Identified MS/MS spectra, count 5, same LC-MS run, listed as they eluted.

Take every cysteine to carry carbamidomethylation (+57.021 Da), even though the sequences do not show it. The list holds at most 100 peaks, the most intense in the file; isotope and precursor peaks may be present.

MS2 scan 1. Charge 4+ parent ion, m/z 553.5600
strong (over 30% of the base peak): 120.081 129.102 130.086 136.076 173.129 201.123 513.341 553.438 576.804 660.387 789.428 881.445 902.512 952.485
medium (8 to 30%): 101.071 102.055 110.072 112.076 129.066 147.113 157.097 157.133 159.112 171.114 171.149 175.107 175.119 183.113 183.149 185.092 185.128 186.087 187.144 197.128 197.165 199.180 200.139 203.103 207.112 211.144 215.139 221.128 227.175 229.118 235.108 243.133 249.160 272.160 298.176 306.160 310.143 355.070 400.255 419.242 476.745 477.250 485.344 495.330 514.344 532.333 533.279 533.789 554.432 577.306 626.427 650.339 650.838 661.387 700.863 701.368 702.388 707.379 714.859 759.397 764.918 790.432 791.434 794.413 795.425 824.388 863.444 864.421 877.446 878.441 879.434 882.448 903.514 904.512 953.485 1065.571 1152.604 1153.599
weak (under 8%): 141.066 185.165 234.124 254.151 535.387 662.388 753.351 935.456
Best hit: KSLALLGQTFSLASSFRQEK, firm
Protein match: SURP and G-patch domain-containing protein 2 (SUGP2, Q8IX01)
Taxon: Homo sapiens
Precursor neutral mass: 2210.211 Da
Residues whose order the peaks leave open: K1-A4, G7-Q8, F16-E19
Fragment annotation:
- 101.071: imm(Q)
- 102.055: imm(E)
- 120.081: imm(F)
- 129.102: y1-18
- 130.086: y1-17
- 147.113: y1
- 254.151: SLA-18 internal
- 272.160: SLA internal
- 400.255: b4
- 476.745: y8^2+
- 477.250: y8^2+ 13C
- 485.344: a5
- 495.330: b5-18
- 513.341: b5
- 514.344: b5 13C
- 533.279: y9^2+
- 576.804: y10^2+
- 577.306: y10^2+ 13C
- 626.427: b6
- 650.339: y11^2+
- 650.838: y11^2+ 13C
- 700.863: y12^2+
- 701.368: y12^2+ 13C
- 707.379: y5
- 794.413: y6
- 863.444: y7-18
- 864.421: y7-17
- 881.445: y7
- 882.448: y7 13C
- 935.456: y8-17
- 952.485: y8
- 953.485: y8 13C
- 1065.571: y9
- 1152.604: y10
- 1153.599: y10 13C

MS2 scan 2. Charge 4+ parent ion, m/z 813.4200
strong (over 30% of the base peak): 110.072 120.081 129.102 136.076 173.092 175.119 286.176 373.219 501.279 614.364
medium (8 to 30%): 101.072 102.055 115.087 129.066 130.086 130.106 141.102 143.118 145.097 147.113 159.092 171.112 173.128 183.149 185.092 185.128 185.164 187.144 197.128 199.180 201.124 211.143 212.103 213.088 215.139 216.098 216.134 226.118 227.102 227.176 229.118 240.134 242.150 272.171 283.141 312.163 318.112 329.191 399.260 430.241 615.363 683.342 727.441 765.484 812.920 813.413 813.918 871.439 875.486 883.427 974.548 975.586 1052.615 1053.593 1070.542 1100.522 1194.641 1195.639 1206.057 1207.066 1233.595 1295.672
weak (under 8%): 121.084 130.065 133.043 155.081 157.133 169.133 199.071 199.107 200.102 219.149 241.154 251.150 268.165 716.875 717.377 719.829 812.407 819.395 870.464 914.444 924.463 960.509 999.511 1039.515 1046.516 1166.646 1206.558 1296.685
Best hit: TALILGGDRM(+15.99)EDQFAALHENPDIIIATPGR, good
Protein match: ATP-dependent RNA helicase DDX54 (DDX54, Q8TDD1)
Taxon: Homo sapiens
Precursor neutral mass: 3249.651 Da
Residues whose order the peaks leave open: T1-A2, L5-L17, P21-D22, P28-G29
Fragment annotation:
- 101.072: imm(Q)
- 102.055: imm(E)
- 110.072: imm(H)
- 120.081: imm(F)
- 121.084: imm(F) 13C
- 145.097: a2
- 155.081: b2-18
- 173.092: b2
- 175.119: y1
- 268.165: b3-18
- 286.176: b3
- 312.163: y3-17
- 329.191: y3
- 399.260: b4
- 430.241: y4
- 501.279: y5
- 614.364: y6
- 615.363: y6 13C
- 716.875: y13^2+
- 717.377: y13^2+ 13C
- 727.441: y7
- 813.413: prec^4+
- 1052.615: y10
- 1166.646: y11
- 1206.057: b22^2+
- 1206.558: b22^2+ 13C
- 1207.066: b22^2+ 13C2
- 1295.672: y12
- 1296.685: y12 13C

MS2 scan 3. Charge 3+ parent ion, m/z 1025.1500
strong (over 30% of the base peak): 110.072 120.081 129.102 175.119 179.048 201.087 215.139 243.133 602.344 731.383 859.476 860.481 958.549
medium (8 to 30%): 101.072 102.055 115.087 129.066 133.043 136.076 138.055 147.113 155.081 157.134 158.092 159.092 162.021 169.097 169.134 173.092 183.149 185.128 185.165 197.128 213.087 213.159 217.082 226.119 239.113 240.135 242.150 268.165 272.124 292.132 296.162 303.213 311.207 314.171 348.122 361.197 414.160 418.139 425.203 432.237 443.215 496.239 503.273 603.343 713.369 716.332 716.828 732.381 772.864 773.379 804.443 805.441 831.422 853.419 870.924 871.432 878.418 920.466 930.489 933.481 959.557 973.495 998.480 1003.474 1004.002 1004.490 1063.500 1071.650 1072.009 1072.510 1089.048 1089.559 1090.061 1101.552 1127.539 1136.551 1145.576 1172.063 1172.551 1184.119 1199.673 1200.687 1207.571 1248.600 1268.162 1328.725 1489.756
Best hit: ELAEAM(+15.99)AAQHTAESECEQLVKEVAAWR, firm
Protein match: Nuclear mitotic apparatus protein 1 (NUMA1, Q14980)
Taxon: Homo sapiens
Precursor neutral mass: 3072.428 Da
Residues whose order the peaks leave open: E1-L2, A5-Q9, T11-C16
Fragment annotation:
- 101.072: imm(Q)
- 102.055: a1
- 110.072: imm(H)
- 133.043: imm(C(cam))
- 155.081: TA-18 internal
- 157.134: LA-28 internal
- 158.092: y1-17
- 159.092: imm(W)
- 173.092: TA internal
- 175.119: y1
- 185.128: LA internal
- 185.165: LV-28 internal
- 201.087: AE internal
- 213.159: LV internal
- 215.139: a2
- 217.082: ES internal
- 239.113: HT internal
- 242.150: QL internal
- 243.133: b2
- 272.124: AEA internal
- 296.162: b3-18
- 314.171: b3
- 348.122: EAM(+15.99) internal
- 361.197: y2
- 418.139: CEQ internal
- 425.203: b4-18
- 432.237: y3
- 443.215: b4
- 496.239: b5-18
- 503.273: y4
- 602.344: y5
- 603.343: y5 13C
- 713.369: y6-18
- 731.383: y6
- 732.381: y6 13C
- 859.476: y7
- 860.481: y7 13C
- 958.549: y8
- 959.557: y8 13C
- 1003.474: y17^2+
- 1063.500: y18-17^2+
- 1071.650: y9
- 1072.009: y18^2+
- 1072.510: y18^2+ 13C
- 1127.539: y19-17^2+
- 1199.673: y10
- 1328.725: y11

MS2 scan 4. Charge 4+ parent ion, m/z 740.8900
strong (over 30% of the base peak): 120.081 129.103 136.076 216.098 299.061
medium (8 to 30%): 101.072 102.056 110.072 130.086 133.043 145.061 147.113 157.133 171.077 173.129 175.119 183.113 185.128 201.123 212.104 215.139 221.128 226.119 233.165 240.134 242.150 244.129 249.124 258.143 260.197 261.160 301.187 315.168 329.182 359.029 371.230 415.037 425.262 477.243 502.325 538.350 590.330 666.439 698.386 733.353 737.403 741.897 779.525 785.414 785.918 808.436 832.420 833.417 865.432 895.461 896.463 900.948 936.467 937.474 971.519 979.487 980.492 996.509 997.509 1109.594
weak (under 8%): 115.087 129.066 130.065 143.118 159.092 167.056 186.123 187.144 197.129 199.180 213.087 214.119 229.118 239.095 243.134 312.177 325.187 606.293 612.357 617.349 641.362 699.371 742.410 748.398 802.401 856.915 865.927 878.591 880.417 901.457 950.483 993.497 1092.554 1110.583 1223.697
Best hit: ISGALFTNDKFQVSTNKLTFMDLELK, good
Protein match: Structural maintenance of chromosomes flexible hinge domain-containing protein 1 (SMCHD1, A6NHR9)
Taxon: Homo sapiens
Precursor neutral mass: 2959.531 Da
Residues whose order the peaks leave open: I1-S2, L5-K17, L23-E24
Fragment annotation:
- 101.072: imm(Q)
- 102.056: imm(E)
- 120.081: imm(F)
- 129.103: y1-18
- 130.086: y1-17
- 147.113: y1
- 173.129: a2
- 183.113: b2-18
- 201.123: b2
- 216.098: SGA internal
- 240.134: b3-18
- 242.150: GAL internal
- 258.143: b3
- 260.197: y2
- 301.187: a4
- 315.168: QVS internal
- 329.182: b4
- 371.230: y3-18
- 502.325: y4
- 617.349: y5
- 748.398: y6
- 895.461: y7
- 896.463: y7 13C
- 979.487: y8-17
- 980.492: y8-17 13C
- 996.509: y8
- 997.509: y8 13C
- 1092.554: y9-17
- 1109.594: y9

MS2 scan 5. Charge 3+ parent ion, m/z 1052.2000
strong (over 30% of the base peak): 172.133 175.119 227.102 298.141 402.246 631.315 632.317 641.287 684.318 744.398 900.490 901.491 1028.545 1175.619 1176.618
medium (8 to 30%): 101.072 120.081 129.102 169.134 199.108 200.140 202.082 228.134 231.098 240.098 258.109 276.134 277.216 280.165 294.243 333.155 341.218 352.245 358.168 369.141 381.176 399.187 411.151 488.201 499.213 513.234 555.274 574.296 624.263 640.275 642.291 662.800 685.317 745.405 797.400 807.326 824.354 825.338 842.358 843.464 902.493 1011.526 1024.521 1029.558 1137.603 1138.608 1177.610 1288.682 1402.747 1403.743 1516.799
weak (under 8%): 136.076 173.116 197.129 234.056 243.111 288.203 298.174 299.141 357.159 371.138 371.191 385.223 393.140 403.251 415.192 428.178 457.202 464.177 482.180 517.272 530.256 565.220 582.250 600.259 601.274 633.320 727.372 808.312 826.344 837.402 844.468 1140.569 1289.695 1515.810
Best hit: SNPEATNQPVTEQEILNIFQGVIGGDNIR isolated at M+1, good
Protein match: Integrator complex subunit 2 (INTS2, Q9H0H0)
Taxon: Homo sapiens
Precursor neutral mass: 3153.578 Da (M+1 peak)
Residues whose order the peaks leave open: S1-N2, P3-E4, N7-Q8, P9-I15
Fragment annotation:
- 101.072: imm(Q)
- 120.081: imm(F)
- 169.134: PV-28 internal
- 175.119: y1
- 197.129: PV internal
- 199.108: PE-28 internal
- 200.140: LN-28 internal
- 202.082: b2
- 227.102: PE internal
- 228.134: LN internal
- 231.098: TE internal
- 240.098: EQ-18 internal
- 243.111: NQ internal
- 258.109: EQ internal
- 276.134: FQ internal
- 280.165: PVT-18 internal
- 288.203: y2
- 298.141: PEA internal
- 298.174: PVT internal
- 333.155: FQG internal
- 341.218: ILN internal
- 371.191: QEI internal
- 385.223: y3-17
- 399.187: PEAT internal
- 402.246: y3
- 403.251: y3 13C
- 411.151: b4-17
- 415.192: ATNQ internal
- 428.178: b4
- 482.180: b5-17
- 488.201: TEQE internal
- 499.213: b5
- 517.272: y4
- 555.274: PVTEQ internal
- 574.296: y5
- 582.250: b6-18
- 600.259: b6
- 631.315: y6
- 632.317: y6 13C
- 633.320: y6 13C2
- 641.287: PEATNQ internal
- 642.291: PEATNQ internal 13C
- 684.318: PVTEQE internal
- 685.317: PVTEQE internal 13C
- 727.372: y7-17
- 744.398: y7
- 745.405: y7 13C
- 824.354: b8-18
- 825.338: b8-17
- 826.344: b8-17 13C
- 842.358: b8
- 843.464: y8
- 844.468: y8 13C
- 900.490: y9
- 901.491: y9 13C
- 902.493: y9 13C2
- 1011.526: y10-17
- 1028.545: y10
- 1029.558: y10 13C
- 1175.619: y11
- 1176.618: y11 13C
- 1288.682: y12
- 1289.695: y12 13C
- 1402.747: y13
- 1403.743: y13 13C
- 1515.810: y14

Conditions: The sample material stems from Homo sapiens. Sample details: material: peripheral blood mononuclear cells; treatment: untreated control; extract: nuclear proteins; method: Q Exactive LC-MS/MS. The proteins had been digested by trypsin. The experiment used HCD for fragmentation.